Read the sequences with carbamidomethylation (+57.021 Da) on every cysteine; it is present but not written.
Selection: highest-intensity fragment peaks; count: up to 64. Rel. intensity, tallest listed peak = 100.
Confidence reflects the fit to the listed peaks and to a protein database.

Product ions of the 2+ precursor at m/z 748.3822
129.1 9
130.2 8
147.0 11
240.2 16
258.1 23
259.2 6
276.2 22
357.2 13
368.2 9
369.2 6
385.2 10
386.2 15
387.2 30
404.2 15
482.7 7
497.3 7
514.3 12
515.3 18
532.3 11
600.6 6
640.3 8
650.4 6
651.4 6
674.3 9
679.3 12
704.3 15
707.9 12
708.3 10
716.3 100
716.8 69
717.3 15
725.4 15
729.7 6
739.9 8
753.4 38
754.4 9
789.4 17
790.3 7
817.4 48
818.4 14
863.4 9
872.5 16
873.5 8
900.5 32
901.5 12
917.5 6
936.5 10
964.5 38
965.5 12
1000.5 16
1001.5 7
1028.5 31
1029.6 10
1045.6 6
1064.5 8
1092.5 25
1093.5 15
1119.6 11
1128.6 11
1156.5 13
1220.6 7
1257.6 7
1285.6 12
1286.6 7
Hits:
  LRDM[Oxidation]TALFQQEK | 99%
PTMs: oxidation on M4
Elemental formula: C64H106N18O21S
Theoretical neutral mass: 1494.7501 Da
Matched intensity: 41%
Bond coverage: 8 of 11
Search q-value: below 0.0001
Protein match: ATP-binding region, ATPase-like (Tery_4127, Q10X89)
Position in protein: 574-585
Taxon: Trichodesmium erythraeum
Precursor neutral mass: 1494.750 Da
Order not shown by the fragments: L1-D3, F8-Q9
Labelled peaks:
129.1: y1-18
147.0: y1
258.1: y2-18
276.2: y2
357.2: a3
368.2: b3-17
385.2: b3
386.2: y3-18
387.2: y3-17
404.2: y3
514.3: b4-18 or y4-18
515.3: y4-17 or b4-17
532.3: y4 or b4
679.3: y5
704.3: b6
789.4: a7
817.4: b7
818.4: b7 13C
863.4: y7
936.5: a8
964.5: y8
965.5: y8 13C
1064.5: a9
1092.5: b9
1220.6: b10

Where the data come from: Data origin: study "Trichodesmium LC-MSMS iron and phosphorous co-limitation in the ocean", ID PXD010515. In terms of species, the sample is from Trichodesmium erythraeum IMS101. Digestion was done with trypsin. The spectra were recorded on Orbitrap Fusion. Expect fragment mass errors of up to 0.5 m/z.